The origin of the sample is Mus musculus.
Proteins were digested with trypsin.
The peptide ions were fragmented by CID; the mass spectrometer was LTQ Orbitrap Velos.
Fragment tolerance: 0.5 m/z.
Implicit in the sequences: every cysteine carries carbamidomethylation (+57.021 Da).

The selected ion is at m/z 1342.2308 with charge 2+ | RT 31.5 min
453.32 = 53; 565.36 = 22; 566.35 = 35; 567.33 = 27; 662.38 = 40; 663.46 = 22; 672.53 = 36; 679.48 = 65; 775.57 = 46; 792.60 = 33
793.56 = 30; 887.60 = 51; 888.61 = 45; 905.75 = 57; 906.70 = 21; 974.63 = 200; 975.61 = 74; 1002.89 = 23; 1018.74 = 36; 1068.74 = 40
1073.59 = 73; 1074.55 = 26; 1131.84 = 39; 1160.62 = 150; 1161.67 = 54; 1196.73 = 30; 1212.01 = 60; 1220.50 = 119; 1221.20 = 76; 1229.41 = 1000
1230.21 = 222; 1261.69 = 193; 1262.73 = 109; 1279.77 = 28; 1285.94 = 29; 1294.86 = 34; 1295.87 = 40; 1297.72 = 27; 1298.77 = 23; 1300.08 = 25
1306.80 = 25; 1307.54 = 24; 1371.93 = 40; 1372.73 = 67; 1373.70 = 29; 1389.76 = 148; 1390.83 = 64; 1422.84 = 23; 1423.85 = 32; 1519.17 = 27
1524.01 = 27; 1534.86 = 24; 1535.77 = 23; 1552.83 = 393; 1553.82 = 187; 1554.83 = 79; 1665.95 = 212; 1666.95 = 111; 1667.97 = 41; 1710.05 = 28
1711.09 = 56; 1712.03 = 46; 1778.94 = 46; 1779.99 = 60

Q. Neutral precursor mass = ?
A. 2682.447 Da, the result of (m/z minus 1.00728) times 2.

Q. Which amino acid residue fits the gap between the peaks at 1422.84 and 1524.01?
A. Here the gap is 101.17, a match for threonine (T) with its residue mass of 101.05.

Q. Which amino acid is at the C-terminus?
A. Residue: lysine (K).

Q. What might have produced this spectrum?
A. ILPQINPELLYQTSVSSQSFSPVK(+8)
Confidence: high, 99%

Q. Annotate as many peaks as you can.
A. 565.36 is b5, 662.38 is b6-NH3, 663.46 is b6-NH3 M+1, 672.53 is y6, 679.48 is b6, 974.63 is y9, 975.61 is y9 M+1, 1018.74 is b9, 1073.59 is y10, 1074.55 is y10 M+1, 1131.84 is b10, 1160.62 is y11, 1161.67 is y11 M+1, 1229.41 is y22^2, 1261.69 is y12, 1262.73 is y12 M+1, 1294.86 is b11, 1372.73 is y13-NH3, 1373.70 is y13-NH3 M+1, 1389.76 is y13, 1390.83 is y13 M+1, 1422.84 is b12, 1524.01 is b13, 1534.86 is y14-H2O, 1552.83 is y14, 1553.82 is y14 M+1, 1665.95 is y15, 1666.95 is y15 M+1, 1710.05 is b15, 1779.99 is b16-NH3

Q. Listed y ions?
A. y6, y9, y10, y11, y12, y13, y14, y15 and y22.

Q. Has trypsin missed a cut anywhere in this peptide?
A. No.

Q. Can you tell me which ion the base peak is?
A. That peak, m/z 1229.41, is y22^2: the last 22 residues (PQINPELLYQTSVSSQSFSPVK), charge 2+.

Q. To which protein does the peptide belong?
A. MORC family CW-type zinc finger protein 3 (Morc3, F7BJB9), residues 485 to 508.